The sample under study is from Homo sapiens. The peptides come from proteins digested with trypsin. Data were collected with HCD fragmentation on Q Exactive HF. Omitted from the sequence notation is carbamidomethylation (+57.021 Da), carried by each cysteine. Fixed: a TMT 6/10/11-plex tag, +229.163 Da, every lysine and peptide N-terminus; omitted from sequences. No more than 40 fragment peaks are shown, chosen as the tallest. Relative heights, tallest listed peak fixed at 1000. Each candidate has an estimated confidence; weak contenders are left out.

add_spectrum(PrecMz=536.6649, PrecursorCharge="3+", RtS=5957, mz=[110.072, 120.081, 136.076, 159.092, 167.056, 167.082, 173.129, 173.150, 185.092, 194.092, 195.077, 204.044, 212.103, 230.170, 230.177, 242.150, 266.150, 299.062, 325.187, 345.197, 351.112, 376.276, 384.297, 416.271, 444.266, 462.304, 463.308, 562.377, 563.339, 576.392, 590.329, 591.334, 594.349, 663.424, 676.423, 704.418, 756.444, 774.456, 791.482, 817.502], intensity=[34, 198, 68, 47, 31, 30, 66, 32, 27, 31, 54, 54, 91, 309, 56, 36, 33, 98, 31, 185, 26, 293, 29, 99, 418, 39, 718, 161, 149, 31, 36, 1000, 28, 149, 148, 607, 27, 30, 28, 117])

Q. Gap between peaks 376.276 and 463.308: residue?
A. The residue matching the gap of 87.032 is serine (S), residue mass 87.032.

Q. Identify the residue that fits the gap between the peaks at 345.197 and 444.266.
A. The spacing of 99.069 matches valine (V), whose residue mass is 99.068.

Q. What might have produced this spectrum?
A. DVFIIQTVSK
Estimated confidence: firm, 99%

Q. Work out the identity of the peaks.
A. 591.334 (b3), 463.308 (y2), 704.418 (b4), 444.266 (b2), 230.170 (intact tag), 376.276 (y1), 120.081 (imm F), 345.197 (b1), 562.377 (y3), 663.424 (y4), 563.339 (a3), 676.423 (a4), 817.502 (b5), 416.271 (a2), 242.150 (int(IQ)), 774.456 (y5-NH3), 791.482 (y5)

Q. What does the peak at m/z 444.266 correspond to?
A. Peak m/z 444.266 -> b2: the first 2 residues (DV), charge 1+.

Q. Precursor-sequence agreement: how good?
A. m/z calculated: 536.6639. Resulting error: +1.8 ppm.

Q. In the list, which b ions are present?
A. b1, b2, b3, b4 and b5.

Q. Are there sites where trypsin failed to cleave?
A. No, none.